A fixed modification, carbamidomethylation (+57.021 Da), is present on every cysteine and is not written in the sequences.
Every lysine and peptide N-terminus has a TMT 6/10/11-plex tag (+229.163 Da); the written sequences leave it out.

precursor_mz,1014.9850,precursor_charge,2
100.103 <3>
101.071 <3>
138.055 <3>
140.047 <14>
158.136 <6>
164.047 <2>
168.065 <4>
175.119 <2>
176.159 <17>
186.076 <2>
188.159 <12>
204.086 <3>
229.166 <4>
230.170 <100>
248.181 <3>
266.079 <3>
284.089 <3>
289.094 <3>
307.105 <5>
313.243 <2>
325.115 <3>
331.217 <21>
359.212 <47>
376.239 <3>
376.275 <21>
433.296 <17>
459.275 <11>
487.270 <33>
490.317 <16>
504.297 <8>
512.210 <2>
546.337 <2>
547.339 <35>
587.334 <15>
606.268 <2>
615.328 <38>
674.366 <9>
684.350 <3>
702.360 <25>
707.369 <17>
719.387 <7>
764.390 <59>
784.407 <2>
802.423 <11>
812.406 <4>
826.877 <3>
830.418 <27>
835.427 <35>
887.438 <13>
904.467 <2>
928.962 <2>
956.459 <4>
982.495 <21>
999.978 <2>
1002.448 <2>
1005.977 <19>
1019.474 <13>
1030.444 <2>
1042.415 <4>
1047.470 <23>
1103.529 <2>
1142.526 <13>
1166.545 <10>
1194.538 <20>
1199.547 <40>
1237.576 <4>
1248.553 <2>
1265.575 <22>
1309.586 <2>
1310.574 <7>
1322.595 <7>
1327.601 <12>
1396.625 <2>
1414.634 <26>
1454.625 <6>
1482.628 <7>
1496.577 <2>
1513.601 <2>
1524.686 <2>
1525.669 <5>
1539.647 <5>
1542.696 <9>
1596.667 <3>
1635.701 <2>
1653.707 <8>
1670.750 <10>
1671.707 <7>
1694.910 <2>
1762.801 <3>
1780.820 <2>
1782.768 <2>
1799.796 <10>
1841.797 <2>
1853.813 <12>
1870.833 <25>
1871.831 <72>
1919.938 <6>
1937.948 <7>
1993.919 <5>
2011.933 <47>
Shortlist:
1) EQQSQGCFAGCGGGK	confident
Mods: only the fixed ones | Elemental formula: C77[13C]8H135N23[15N]2O28S2 | Monoisotopic mass: 2027.9559 Da | Matched intensity: 71% | Bond coverage: 14 of 14 | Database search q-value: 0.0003 | Protein: Uncharacterized protein (NEMVEDRAFT_v1g78945, A7RES5) | Residues: 244-258 | Organism: Nematostella vectensis | Residues whose order the peaks leave open: none
Peak identities:
376.275: y1
433.296: y2
490.317: y3
547.339: y4
707.369: y5
764.390: y6
835.427: y7
982.495: y8
1142.526: y9
1199.547: y10
1327.601: y11
1414.634: y12
1542.696: y13
1670.750: y14
359.212: b1
487.270: b2
615.328: b3
702.360: b4
830.418: b5
887.438: b6
1047.470: b7
1194.538: b8
1265.575: b9
1322.595: b10
1482.628: b11
1539.647: b12
1596.667: b13
1310.574: y11-NH3
1396.625: y12-H2O
1524.686: y13-H2O
1525.669: y13-NH3
826.877: y14-H2O 2+
684.350: b4-H2O
812.406: b5-H2O
1030.444: b7-NH3
1248.553: b9-NH3
331.217: a1
459.275: a2
587.334: a3
674.366: a4
802.423: a5
1019.474: a7
1166.545: a8
1237.576: a9
1454.625: a11
1005.977: p-H2O 2+
289.094: int(AGC)
101.071: immonium Q
230.170: cleaved tag

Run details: The sample is from Nematostella vectensis. Recorded for this sample: material: decellularized mesoglea (extracellular matrix). Proteolytic enzyme: trypsin. Acquired on Q Exactive.